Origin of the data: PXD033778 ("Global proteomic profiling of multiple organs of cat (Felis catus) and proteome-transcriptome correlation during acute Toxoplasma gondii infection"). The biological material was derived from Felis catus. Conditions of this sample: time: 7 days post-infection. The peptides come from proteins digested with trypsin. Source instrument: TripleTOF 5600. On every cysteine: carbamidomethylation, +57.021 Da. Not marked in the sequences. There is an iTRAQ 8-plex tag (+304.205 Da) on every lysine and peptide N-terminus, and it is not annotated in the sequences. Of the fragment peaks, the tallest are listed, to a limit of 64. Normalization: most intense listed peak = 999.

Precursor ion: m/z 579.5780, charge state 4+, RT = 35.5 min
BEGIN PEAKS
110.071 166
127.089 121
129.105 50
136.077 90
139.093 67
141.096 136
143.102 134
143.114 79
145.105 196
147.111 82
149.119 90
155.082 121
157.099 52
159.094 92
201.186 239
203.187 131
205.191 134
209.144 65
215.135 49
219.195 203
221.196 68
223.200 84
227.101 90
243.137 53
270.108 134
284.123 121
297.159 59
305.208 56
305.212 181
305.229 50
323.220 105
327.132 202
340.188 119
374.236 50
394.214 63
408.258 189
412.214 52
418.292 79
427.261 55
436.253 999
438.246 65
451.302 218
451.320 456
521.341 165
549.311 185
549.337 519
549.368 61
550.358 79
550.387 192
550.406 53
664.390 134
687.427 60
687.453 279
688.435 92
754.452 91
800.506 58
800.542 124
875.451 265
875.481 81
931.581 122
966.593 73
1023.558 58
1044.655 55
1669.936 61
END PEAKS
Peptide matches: {"MIPGDGIGPELMLHVK": "99%"}
Molecular formula: C90[13C]14H175N25[15N]2O27S2
Precursor error: -7.5 ppm
Share of listed intensity explained: 55%
Cleavages seen: 11 of 15
Protein: Isocitrate dehydrogenase [NAD] subunit, mitochondrial (IDH3G, A0ABI7VT04)
Location: 57-72
Organism: Felis catus
Order taken from the database: G4-G6, G8-E10
Annotated peaks: 110.071 -> imm(H), 155.082 -> internal-PG, 227.101 -> internal-PE, 270.108 -> internal-PGD, 284.123 -> internal-GPE, 305.212 -> tag ion, 327.132 -> internal-PGDG, 340.188 -> internal-PEL, 408.258 -> a1, 436.253 -> b1, 451.320 -> y1, 521.341 -> a2, 549.337 -> b2, 550.387 -> y2, 664.390 -> y9^2, 687.453 -> y3, 800.542 -> y4, 875.451 -> b6, 875.481 -> y14-NH3^2, 931.581 -> y5, 1044.655 -> y6, 1669.936 -> y13